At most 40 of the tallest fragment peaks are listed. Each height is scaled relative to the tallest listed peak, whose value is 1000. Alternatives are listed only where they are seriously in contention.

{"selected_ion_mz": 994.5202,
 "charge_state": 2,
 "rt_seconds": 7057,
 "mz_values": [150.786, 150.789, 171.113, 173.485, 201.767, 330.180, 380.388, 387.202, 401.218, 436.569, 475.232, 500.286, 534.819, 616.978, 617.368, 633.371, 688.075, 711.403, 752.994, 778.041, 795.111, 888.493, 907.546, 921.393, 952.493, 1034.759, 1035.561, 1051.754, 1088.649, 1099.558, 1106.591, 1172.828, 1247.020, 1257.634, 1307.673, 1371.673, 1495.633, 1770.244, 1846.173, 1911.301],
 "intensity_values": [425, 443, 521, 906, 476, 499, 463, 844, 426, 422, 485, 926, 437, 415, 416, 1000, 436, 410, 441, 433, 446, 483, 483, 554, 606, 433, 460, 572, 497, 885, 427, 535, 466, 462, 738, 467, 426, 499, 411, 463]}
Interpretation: AVFSLVNSAFATM(+15.99)PFTLR
Conf.: 90%
PTMs: oxidation on M13 | Formula: C92H142N22O25S | Theoretical neutral mass: 1987.0237 Da | Precursor mass error: +1.1 ppm | Cleavages seen: 6 of 17 | Source protein: Peptidase M24 domain-containing protein (CHLRE_13g604650v5, A8JAW4) | Precursor neutral mass: 1987.026 Da
Peak labels: 633.371 y5; 952.493 y8; 1099.558 y9; 1257.634 y11; 1371.673 y12; 171.113 b2; 617.368 b6; 888.493 y8-CH4SO; 1035.561 y9-CH4SO; 1307.673 y12-CH4SO; 387.202 b4-H2O; 500.286 b5-H2O

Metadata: This sample is of Chlamydomonas reinhardtii origin. Recorded for this sample: material: soluble secretome of mating gametes; extract: SDS-PAGE gel slice, tryptic digest. Peptides were produced with trypsin as the protease. The measurements were made on Orbitrap Fusion.